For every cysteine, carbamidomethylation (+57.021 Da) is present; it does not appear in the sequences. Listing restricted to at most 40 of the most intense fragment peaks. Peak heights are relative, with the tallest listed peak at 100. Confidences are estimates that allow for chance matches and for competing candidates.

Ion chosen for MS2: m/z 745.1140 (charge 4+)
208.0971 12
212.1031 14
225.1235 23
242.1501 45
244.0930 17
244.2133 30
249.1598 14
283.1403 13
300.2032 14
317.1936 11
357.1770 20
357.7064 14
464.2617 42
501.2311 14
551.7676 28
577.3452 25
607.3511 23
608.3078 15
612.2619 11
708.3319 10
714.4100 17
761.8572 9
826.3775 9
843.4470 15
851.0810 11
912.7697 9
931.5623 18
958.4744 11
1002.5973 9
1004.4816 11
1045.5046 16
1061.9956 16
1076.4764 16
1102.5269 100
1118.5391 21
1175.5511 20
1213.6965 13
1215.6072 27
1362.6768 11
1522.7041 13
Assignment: LQDASNLLDDKLECFIGSDEHIFAAR (high, 99%)
Mods: only the fixed ones; Chemical formula: C129H201N35O44S; Calculated monoisotopic mass: 2976.4287 Da; Bonds covered: 17 of 25; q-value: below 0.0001; Order taken from the database: L1-Q2, A4-L7, D10-L12, A24-R26
Fragment annotation:
- 225.12: b2-17
- 242.15: b2
- 244.09: internal-QD
- 317.19: y3
- 357.18: b3
- 357.71: y6(2+)
- 464.26: y4
- 551.77: y10(2+)
- 577.35: y5
- 608.31: y11(2+)
- 612.26: b6-17
- 708.33: y18(3+)
- 714.41: y6
- 761.86: y13(2+)
- 826.38: y14(2+)
- 843.45: y7
- 912.77: y24(3+)
- 958.47: y8
- 1004.48: y17(2+)
- 1045.50: y9
- 1062.00: y18(2+)
- 1102.53: y10
- 1118.54: y19(2+)
- 1215.61: y11
- 1362.68: y12
- 1522.70: y13

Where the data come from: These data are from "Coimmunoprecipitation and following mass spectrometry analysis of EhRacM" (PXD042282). This one is from Entamoeba histolytica HM-1:IMSS. The study asks which proteins bind the Rho small GTPase EhRacM, a negative regulator of macropinocytosis in Entamoeba histolytica. HA-tagged EhRacM and an empty HA vector (mock) were expressed in trophozoites, crosslinked, and immunoprecipitated with anti-HA. Three independent co-IP pairs were analysed by shotgun proteomics. Experimental condition: strain: HM-1:IMSS; material: trophozoites; genotype: empty vector (pEhEx-HA mock); treatment: DSP crosslinking; medium: BIS medium; extract: anti-HA co-immunoprecipitation eluate. Peptides were generated by digestion with trypsin. Run on Orbitrap Fusion Lumos.